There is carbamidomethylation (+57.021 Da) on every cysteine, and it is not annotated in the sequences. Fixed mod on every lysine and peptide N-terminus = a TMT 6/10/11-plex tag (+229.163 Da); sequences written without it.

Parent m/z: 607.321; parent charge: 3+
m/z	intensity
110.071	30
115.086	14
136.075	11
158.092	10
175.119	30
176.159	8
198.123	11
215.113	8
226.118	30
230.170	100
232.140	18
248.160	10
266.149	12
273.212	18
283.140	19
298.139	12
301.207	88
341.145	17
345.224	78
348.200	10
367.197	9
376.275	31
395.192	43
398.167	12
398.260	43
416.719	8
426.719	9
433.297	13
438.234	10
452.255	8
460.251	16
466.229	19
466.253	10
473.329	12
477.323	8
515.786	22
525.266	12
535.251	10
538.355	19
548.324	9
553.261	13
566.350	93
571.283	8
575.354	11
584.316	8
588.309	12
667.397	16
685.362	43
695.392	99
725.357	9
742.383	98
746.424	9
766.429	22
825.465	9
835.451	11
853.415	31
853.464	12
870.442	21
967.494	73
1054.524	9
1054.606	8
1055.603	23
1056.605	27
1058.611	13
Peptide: APPAEASPQGPQDLGR
Confidence: 0.99
Could also be: -
Modifications: only the fixed ones | Calculated mass: 1818.9427 Da | Explained intensity: 78% | Backbone bonds with an ion: 14 of 15 | Neutral mass: 1818.941 Da | Order not fixed by the main ion series: P3-A4
Fragment ions:
* 175.119 = y1
* 232.140 = y2
* 345.224 = y3
* 460.251 = y4
* 588.309 = y5
* 685.362 = y6
* 742.383 = y7
* 870.442 = y8
* 967.494 = y9
* 1054.524 = y10
* 301.207 = b1
* 398.260 = b2
* 566.350 = b4
* 695.392 = b5
* 766.429 = b6
* 853.464 = b7
* 158.092 = y1-NH3
* 215.113 = y2-NH3
* 571.283 = y5-NH3
* 725.357 = y7-NH3
* 853.415 = y8-NH3
* 426.719 = y8-H2O^2+
* 835.451 = b7-H2O
* 273.212 = a1
* 538.355 = a4
* 667.397 = a5
* 825.465 = a7
* 198.123 = PQ-CO internal
* 226.118 = PQ internal
* 266.149 = PPA internal
* 283.140 = PQG internal
* 298.139 = PAE internal
* 341.145 = PQD internal
* 395.192 = PPAE internal
* 398.167 = GPQD internal
* 466.229 = PPAEA internal
* 553.261 = PPAEAS internal
* 230.170 = tag ion

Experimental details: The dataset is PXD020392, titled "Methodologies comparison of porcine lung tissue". The sample analysed here came from Sus scrofa domesticus. Lung proteins extracted by boiling in SDS/NP-40 lysis buffer, BCA and in-gel quantitation, TMT 11-plex labelling, peptide fractionation, Orbitrap LC-MS with MS2, SPS-MS3 or RTS-MS3 acquisition. Sample details: material: lung tissue; tmt mix: control and hydrogen sulfide inhalation lung samples; fraction: fraction 4. Digestion protease: trypsin. The spectra come from Orbitrap Fusion Lumos, and fragmentation was by HCD.